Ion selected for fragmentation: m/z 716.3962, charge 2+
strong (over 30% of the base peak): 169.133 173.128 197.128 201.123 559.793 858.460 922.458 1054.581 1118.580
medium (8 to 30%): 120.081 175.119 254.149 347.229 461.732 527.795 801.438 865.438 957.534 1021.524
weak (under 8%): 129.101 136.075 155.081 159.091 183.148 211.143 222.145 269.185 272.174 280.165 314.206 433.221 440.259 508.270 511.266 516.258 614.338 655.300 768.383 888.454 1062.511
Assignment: SLIPVGPIM(ox)WFR (very high, 99%)
PTMs: oxidation on M9
Taxon: Homo sapiens
Neutral mass: 1430.778 Da
Stretches of unproven order: S1-L2, W10-F11
Peak annotations:
120.08: imm(F)
155.08: internal-GP
159.09: imm(W)
169.13: internal-PV-CO
173.13: a_2
175.12: y_1
183.15: internal-IP-CO
197.13: internal-PV
201.12: b_2
211.14: internal-IP
254.15: internal-PVG
314.21: b_3
433.22: y_6++
461.73: y_7++
508.27: y_3
511.27: y_8++
527.80: y_9-CH4SO++
559.79: y_9++
655.30: y_4
768.38: y_5
801.44: y_6-CH4SO
858.46: y_7-CH4SO
865.44: y_6
922.46: y_7
957.53: y_8-CH4SO
1021.52: y_8
1054.58: y_9-CH4SO
1118.58: y_9

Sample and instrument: The specimen is from Homo sapiens. Sample details: material: urine; clinical group: healthy; extract: protein fraction (ultrafiltration retentate, digested); fraction: fraction 6; method: LC-MS/MS, Q Exactive. MS2 fragmentation method: HCD.